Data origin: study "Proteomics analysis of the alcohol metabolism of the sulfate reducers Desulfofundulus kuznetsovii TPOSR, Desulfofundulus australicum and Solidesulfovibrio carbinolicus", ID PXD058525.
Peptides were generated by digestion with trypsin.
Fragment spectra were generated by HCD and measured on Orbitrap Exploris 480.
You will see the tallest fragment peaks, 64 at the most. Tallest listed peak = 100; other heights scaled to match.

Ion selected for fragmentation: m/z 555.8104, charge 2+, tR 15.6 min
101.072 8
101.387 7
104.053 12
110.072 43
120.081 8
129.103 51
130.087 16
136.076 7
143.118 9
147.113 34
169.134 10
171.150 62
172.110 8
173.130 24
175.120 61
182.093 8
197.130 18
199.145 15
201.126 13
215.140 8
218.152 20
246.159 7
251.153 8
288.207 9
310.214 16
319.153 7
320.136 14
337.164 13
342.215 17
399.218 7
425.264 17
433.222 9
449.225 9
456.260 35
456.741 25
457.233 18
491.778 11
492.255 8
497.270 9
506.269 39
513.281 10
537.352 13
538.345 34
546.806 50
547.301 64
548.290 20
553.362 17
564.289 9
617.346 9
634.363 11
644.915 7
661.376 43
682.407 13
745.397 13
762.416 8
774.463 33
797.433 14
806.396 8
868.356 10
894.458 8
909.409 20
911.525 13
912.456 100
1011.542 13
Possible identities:
#1 QAHILAQMAK | 99%
Modified residues: none
Molecular formula: C48H83N15O13S
Theoretical neutral mass: 1109.6015 Da
Precursor mass error: +4.2 ppm
Bond coverage: 9 of 9
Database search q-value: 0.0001
From protein: Rubredoxin-like domain-containing protein (SAMN02745219_03240, A0A1M6LTJ8)
Protein positions: 88-97
Peaks accounted for: a1 = 101.072, imm(M) = 104.053, imm(H) = 110.072, y1-H2O = 129.103, y1-NH3 = 130.087, y1 = 147.113, a2 = 172.110, b2-H2O = 182.093, y2-NH3 = 201.126, y2 = 218.152, int HI = 251.153, b3-H2O = 319.153, b3-NH3 = 320.136, b3 = 337.164, b4-NH3 = 433.222, y8^2 = 456.260, y9^2 = 491.778, prec-H2O^2 = 546.806, prec-NH3^2 = 547.301, y5 = 548.290, b6-NH3 = 617.346, b6 = 634.363, y6 = 661.376, b7-NH3 = 745.397, b7 = 762.416, y7 = 774.463, y8 = 911.525